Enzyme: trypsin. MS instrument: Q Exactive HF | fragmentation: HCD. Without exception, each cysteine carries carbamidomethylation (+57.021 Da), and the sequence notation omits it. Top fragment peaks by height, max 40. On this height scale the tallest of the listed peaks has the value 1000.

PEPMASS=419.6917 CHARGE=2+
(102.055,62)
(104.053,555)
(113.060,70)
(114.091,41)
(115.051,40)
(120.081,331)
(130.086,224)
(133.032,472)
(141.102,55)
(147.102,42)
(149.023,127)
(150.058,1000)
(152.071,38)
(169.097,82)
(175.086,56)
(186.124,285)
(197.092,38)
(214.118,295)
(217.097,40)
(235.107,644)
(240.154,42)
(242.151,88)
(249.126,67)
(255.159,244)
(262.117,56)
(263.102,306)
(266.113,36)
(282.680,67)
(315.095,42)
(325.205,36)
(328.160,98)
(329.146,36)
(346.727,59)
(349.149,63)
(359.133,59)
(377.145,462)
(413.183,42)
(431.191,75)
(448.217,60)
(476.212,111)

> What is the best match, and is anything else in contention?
{"DFNVNVM": 0.95}

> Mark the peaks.
* 150.058 = y1
* 249.126 = y2
* 263.102 = b2
* 377.145 = b3
* 476.212 = b4
* 359.133 = b3-H2O
* 235.107 = a2
* 349.149 = a3
* 448.217 = a4
* 186.124 = int. NV-CO
* 214.118 = int. NV
* 262.117 = int. FN
* 328.160 = int. NVN
* 104.053 = Imm-M
* 120.081 = Imm-F

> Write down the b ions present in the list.
b2, b3 and b4.